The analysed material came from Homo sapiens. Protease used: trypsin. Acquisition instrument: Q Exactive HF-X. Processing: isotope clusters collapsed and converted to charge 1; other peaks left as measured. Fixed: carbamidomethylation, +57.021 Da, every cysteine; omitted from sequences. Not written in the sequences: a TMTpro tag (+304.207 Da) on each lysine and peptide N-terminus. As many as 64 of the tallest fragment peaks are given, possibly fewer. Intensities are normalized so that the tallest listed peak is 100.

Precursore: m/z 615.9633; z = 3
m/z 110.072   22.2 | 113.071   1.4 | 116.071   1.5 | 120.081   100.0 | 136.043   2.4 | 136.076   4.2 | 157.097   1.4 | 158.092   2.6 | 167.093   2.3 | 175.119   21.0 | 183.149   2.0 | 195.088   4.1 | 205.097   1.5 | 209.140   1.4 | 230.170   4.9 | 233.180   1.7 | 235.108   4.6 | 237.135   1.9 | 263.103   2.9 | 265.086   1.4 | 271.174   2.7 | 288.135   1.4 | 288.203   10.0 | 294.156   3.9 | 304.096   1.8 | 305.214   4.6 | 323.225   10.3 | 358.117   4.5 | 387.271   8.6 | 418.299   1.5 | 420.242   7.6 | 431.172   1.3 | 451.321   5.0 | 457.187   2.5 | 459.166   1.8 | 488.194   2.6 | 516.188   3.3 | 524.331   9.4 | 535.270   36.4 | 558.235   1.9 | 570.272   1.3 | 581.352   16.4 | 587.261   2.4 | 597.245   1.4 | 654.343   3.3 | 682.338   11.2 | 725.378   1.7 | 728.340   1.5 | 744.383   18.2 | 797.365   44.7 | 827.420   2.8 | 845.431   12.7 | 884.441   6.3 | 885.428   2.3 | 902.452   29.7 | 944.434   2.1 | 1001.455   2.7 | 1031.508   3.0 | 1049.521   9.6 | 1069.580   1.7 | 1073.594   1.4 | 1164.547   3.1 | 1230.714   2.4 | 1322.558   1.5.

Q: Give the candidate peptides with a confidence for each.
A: DDFDFGTM[+31.9898]GHVIR, probability 0.90

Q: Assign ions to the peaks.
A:
120.081	Imm-F
797.365	b4
535.270	b2
902.452	y8
110.072	Imm-H
175.119	y1
744.383	y6
581.352	y5
845.431	y7
682.338	b3
288.203	y2
1049.521	y9
524.331	y4
387.271	y3
420.242	b1
884.441	y8-H2O
235.108	int(DF-CO)
305.214	intact tag
358.117	int(M[+31.9898]GH)
195.088	int(GH)
294.156	int(GHV)
654.343	a3
1164.547	y10
1031.508	y9-H2O
263.103	int(DF)
827.420	y7-H2O
271.174	y2-NH3
1001.455	b6
158.092	y1-NH3
457.187	int(M[+31.9898]GHV)
167.093	int(GH-CO)
885.428	y8-NH3
944.434	b5
237.135	int(HV)
459.166	int(TM[+31.9898]GH)
205.097	int(FG)
1322.558	b9
209.140	int(HV-CO)
265.086	int(TM[+31.9898])

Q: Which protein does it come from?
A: NAD(P) transhydrogenase, mitochondrial (NNT, Q13423), residues 412 to 424.

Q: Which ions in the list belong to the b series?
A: b1, b2, b3, b4, b5, b6 and b9.

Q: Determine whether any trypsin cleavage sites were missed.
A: Missed sites: 0.

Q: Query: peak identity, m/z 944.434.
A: That's b5 at m/z 944.434, in other words the first 5 residues (DDFDF), charge 1+.